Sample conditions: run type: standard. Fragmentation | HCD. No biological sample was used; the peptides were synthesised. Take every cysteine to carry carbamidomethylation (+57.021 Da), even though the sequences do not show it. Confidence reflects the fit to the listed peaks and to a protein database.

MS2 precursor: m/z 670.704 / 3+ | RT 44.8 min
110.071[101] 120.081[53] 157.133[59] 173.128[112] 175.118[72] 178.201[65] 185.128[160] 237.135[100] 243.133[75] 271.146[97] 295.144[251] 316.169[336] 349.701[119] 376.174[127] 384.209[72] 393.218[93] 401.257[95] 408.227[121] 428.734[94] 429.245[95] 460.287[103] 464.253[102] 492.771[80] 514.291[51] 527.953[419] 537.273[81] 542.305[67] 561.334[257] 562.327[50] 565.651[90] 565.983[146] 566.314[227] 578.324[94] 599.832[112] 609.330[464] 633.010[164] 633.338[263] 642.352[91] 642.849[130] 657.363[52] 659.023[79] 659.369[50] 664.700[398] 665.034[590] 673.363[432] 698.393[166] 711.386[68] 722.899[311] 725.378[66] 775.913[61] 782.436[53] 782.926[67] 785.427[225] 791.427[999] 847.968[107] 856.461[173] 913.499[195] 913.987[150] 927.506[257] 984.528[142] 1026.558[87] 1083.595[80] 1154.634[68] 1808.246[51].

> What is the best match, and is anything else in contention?
LAMIHVFTAVAASHTLTAR (prob. 0.99)

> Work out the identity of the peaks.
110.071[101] [immonium H] 120.081[53] [immonium F] 157.133[59] [a2+] 173.128[112] [?] 175.118[72] [y1+] 178.201[65] [?] 185.128[160] [b2+] 237.135[100] [internal HV] 243.133[75] [?] 271.146[97] [?] 295.144[251] [?] 316.169[336] [b3+] 349.701[119] [y6++] 376.174[127] [?] 384.209[72] [y7-H2O++] 393.218[93] [y7++] 401.257[95] [a4+] 408.227[121] [?] 428.734[94] [y8++] 429.245[95] [b4+] 460.287[103] [y4+] 464.253[102] [y9++] 492.771[80] [b9++] 514.291[51] [?] 527.953[419] [?] 537.273[81] [?] 542.305[67] [b10++] 561.334[257] [y5+] 562.327[50] [?] 565.651[90] [y16+++] 565.983[146] [y16+++ iso1] 566.314[227] [b5+] 578.324[94] [?] 599.832[112] [y12++] 609.330[464] [y17+++] 633.010[164] [y18+++] 633.338[263] [?] 642.352[91] [?] 642.849[130] [?] 657.363[52] [?] 659.023[79] [?] 659.369[50] [?] 664.700[398] [precursor-H2O+++] 665.034[590] [precursor-NH3+++] 673.363[432] [y13++] 698.393[166] [y6+] 711.386[68] [?] 722.899[311] [y14++] 725.378[66] [b14++] 775.913[61] [b15++] 782.436[53] [y15-H2O++] 782.926[67] [y15-NH3++] 785.427[225] [y7+] 791.427[999] [y15++] 847.968[107] [y16++] 856.461[173] [y8+] 913.499[195] [b8+] 913.987[150] [?] 927.506[257] [y9+] 984.528[142] [b9+] 1026.558[87] [y10+] 1083.595[80] [b10+] 1154.634[68] [b11+] 1808.246[51] [?].